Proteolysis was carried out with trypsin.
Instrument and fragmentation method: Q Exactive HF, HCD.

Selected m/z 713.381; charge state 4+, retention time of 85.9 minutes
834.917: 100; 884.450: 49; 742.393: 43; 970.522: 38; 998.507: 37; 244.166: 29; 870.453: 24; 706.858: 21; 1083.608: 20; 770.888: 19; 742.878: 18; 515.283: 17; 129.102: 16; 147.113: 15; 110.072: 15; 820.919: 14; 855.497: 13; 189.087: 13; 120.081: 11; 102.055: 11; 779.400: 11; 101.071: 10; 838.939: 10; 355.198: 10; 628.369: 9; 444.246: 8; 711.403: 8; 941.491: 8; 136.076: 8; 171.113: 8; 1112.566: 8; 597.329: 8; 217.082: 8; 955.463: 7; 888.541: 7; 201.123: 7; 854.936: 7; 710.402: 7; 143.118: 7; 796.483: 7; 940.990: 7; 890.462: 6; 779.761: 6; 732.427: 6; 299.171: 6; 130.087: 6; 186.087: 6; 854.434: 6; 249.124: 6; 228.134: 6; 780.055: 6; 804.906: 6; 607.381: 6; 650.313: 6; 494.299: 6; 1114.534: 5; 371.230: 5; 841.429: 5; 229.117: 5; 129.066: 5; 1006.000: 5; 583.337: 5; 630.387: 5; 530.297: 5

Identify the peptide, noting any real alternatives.
NARAAVAGEDGRMIAGQVLDINLAAEPK, very high

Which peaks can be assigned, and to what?
  101.07 imm(Q)
  102.06 imm(E)
  129.07 int AG
  129.10 y1-H2O
  130.09 y1-NH3
  143.12 int AV-CO
  147.11 y1
  171.11 int AV
  186.09 b2
  201.12 int LD-CO
  228.13 int QV
  229.12 int LD
  244.17 y2
  299.17 int NLA
  355.20 y3-H2O
  444.25 y4
  515.28 y5
  583.34 b6
  628.37 y6
  650.31 b13^2
  706.86 b14^2
  770.89 b16^2
  834.92 b17^2
  855.50 y8
  884.45 b18^2
  940.99 b19^2
  941.49 b19^2 iso1
  955.46 b10
  970.52 y9
  998.51 b20^2
  1083.61 y10

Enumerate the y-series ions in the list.
y1, y2, y4, y5, y6, y8, y9 and y10.

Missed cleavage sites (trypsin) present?
2 found, after R3 and R12.